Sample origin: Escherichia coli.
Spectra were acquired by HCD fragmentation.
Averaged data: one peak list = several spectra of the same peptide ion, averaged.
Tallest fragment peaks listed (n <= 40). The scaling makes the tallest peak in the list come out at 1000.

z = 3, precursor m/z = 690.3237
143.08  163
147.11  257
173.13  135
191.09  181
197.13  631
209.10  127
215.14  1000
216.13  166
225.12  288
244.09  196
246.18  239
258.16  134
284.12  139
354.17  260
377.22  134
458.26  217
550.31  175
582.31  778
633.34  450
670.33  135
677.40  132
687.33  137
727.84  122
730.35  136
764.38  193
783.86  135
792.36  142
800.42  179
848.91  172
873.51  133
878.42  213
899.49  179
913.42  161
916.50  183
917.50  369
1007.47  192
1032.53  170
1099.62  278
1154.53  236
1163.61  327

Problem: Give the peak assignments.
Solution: 147.11 y(1)+ +K | 246.18 y(2)+ +V | 377.22 y(3)+ +M | 633.34 y(6)+ +GAQ | 764.38 y(7)+ +M | 878.42 y(8)+ +N | 1007.47 y(9)+ +E | 1154.53 y(10)+ +F | 783.86 y(13)-H2O++ | 225.12 b(2)-H2O+ | 354.17 b(3)-H2O+ | 215.14 a(2)+

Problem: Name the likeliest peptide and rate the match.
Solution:
  EIELEDK[+58.0055]FENMGAQMVK (99%)

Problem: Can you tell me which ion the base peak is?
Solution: The ion at m/z 215.14 is a(2)+, corresponding to the first 2 residues (EI), charge 1+, minus CO.

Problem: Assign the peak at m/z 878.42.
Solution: That peak, m/z 878.42, is y(8)+: the last 8 residues (NMGAQMVK), charge 1+.